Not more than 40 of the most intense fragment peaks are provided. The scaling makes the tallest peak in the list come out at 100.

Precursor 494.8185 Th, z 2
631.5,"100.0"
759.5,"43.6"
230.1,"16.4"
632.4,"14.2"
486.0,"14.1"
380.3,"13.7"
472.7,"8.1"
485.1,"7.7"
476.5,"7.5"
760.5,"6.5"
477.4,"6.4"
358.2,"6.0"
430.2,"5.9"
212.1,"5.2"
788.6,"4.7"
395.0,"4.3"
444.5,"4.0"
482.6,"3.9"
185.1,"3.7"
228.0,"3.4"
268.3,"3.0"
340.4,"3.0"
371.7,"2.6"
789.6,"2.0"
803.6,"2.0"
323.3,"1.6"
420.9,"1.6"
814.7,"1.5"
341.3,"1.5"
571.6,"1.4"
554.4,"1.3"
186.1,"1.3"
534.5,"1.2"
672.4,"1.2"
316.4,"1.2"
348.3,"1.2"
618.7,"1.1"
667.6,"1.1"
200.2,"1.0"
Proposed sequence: TKKPVIFR
Conf.: 0.99
Precursor mass error: -0.5 ppm | Share of listed intensity explained: 73% | Backbone bonds with an ion: 3 of 7 | Protein: Isoleucine--tRNA ligase (ileS, A6QG93) | Order not shown by the fragments: P4-R8
Assignments:
631.5,"100.0" y5
759.5,"43.6" y6
230.1,"16.4" b2
632.4,"14.2" y5 isotope
486.0,"14.1" p-H2O++
380.3,"13.7" y6++
472.7,"8.1" ?
485.1,"7.7" ?
476.5,"7.5" ?
760.5,"6.5" y6 isotope
477.4,"6.4" ?
358.2,"6.0" b3
430.2,"5.9" ?
212.1,"5.2" b2-H2O
788.6,"4.7" ?
395.0,"4.3" ?
444.5,"4.0" y7++
482.6,"3.9" ?
185.1,"3.7" ?
228.0,"3.4" ?
268.3,"3.0" ?
340.4,"3.0" b3-H2O
371.7,"2.6" ?
789.6,"2.0" ?
803.6,"2.0" ?
323.3,"1.6" ?
420.9,"1.6" ?
814.7,"1.5" ?
341.3,"1.5" ?
571.6,"1.4" ?
554.4,"1.3" ?
186.1,"1.3" ?
534.5,"1.2" ?
672.4,"1.2" ?
316.4,"1.2" ?
348.3,"1.2" ?
618.7,"1.1" ?
667.6,"1.1" ?
200.2,"1.0" ?

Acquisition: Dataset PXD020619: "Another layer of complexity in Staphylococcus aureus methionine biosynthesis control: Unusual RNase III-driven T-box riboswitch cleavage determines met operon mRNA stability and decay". The sample was prepared from Staphylococcus aureus subsp. aureus str. Newman. The sample: strain: Newman; material: cells; medium: chemically defined medium without methionine; treatment: methionine addition after methionine deprivation; dose: 10 mM methionine. Proteins were subjected to digestion with trypsin. Fragments were measured at unit resolution, so match them within 0.5 m/z.